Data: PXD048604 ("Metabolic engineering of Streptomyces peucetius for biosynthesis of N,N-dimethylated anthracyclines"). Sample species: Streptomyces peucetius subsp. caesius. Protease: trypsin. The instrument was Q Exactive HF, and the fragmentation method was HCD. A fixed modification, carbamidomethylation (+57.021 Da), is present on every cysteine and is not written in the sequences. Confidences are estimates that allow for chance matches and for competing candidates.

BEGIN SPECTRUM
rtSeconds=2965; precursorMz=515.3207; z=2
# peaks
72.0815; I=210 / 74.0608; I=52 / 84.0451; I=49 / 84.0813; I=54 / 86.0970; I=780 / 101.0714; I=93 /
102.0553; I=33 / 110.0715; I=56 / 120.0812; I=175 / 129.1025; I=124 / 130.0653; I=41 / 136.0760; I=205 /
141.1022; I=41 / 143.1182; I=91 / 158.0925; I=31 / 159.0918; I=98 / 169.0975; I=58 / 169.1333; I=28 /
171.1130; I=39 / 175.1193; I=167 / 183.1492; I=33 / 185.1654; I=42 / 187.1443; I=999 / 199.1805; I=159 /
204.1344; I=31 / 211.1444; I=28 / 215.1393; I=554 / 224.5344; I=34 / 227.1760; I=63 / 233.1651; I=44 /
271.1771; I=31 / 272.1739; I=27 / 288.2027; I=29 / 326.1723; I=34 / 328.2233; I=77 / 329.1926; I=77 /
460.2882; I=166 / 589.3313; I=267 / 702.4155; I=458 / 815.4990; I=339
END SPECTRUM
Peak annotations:
  74.06 a1
  84.05 imm. E-H2O
  86.10 imm. L/I
  102.06 imm. E
  158.09 y1-NH3
  175.12 y1
  187.14 a2
  199.18 internal LI-CO
  215.14 b2
  227.18 internal LI
  271.18 y2-NH3
  288.20 y2
  328.22 b3
  460.29 y4
  589.33 y5
  702.42 y6
  815.50 y7
Candidate: TLILETALR (0.99)
Chemical formula: C46H84N12O14
Monoisotopic mass: 1028.6230 Da
Error: +3.7 ppm
Bonds covered: 6 of 8
From protein: TetR family transcriptional regulator (OGH68_22545, A0ABY6IB83)
Protein positions: 20-28
Protein's organism: Streptomyces peucetius
Residues whose order the peaks leave open: T1-L2, T6-A7